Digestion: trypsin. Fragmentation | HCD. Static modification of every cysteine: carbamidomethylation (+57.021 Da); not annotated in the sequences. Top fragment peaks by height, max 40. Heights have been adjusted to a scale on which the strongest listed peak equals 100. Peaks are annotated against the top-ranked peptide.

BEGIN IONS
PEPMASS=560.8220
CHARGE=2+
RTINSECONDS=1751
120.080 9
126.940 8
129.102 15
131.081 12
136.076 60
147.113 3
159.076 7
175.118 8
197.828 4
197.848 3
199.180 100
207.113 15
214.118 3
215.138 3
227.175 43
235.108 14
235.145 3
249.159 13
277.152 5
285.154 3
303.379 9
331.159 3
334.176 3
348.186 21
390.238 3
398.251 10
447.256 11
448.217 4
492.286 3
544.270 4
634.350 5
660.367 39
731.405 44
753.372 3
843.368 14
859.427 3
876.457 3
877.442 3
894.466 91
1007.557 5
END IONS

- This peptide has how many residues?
  10 amino acid residues.

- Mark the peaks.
  147.113 y1
348.186 y3
447.256 y4
660.367 y6
731.405 y7
894.466 y8
1007.557 y9
227.175 b2
390.238 b3
129.102 y1-18
331.159 y3-17
544.270 y5-17
876.457 y8-18
877.442 y8-17
199.180 a2
207.113 int(YA-28)
214.118 int(VN)
235.108 int(YA)
249.159 int(LY-28)
277.152 int(LY)
285.154 int(AVN)
334.176 int(YAV)
448.217 int(YAVN)
136.076 imm Y

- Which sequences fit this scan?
  LLYAVNVNSK
Confidence: 99%
Also possible: none

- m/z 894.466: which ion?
  The signal at m/z 894.466 corresponds to y8, namely the last 8 residues (YAVNVNSK), charge 1+.

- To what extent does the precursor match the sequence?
  Expected m/z 560.8217; deviation +0.6 ppm.

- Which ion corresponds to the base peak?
  m/z 199.180: a2, the first 2 residues (LL), charge 1+, minus CO.

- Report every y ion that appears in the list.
  y1, y3, y4, y6, y7, y8 and y9.